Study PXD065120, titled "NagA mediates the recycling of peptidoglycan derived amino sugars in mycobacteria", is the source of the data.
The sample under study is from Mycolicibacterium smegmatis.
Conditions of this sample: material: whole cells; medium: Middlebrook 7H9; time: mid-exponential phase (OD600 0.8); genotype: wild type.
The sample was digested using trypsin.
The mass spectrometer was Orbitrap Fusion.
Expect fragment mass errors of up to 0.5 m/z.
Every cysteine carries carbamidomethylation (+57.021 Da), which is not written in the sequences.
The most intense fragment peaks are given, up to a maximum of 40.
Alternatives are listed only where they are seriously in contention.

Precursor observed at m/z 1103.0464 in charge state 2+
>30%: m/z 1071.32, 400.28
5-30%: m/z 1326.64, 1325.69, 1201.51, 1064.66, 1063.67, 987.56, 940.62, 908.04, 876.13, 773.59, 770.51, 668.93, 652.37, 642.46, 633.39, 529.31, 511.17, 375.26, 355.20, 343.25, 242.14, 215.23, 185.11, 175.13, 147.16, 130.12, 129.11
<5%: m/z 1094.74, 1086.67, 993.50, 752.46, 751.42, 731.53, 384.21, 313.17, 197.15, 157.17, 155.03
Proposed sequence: FGADLRM(ox)EDVDAVQLEGPVK [99%]
Modified residues: oxidation on M7
Calculated monoisotopic mass: 2204.0783 Da
Error: -0.0 ppm
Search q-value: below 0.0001
Protein match: Thioredoxin reductase (trxB, I7FW12)
Protein positions: 77-96
Taxon: Mycolicibacterium smegmatis
Peak identities: 400.28 y4, 343.25 y3, 908.04 y16 2+, 529.31 y5, 773.59 y14 2+, 129.11 y1-H2O, 940.62 y9, 147.16 y1, 770.51 y7, 668.93 b12 2+, 633.39 b11 2+, 752.46 y7-H2O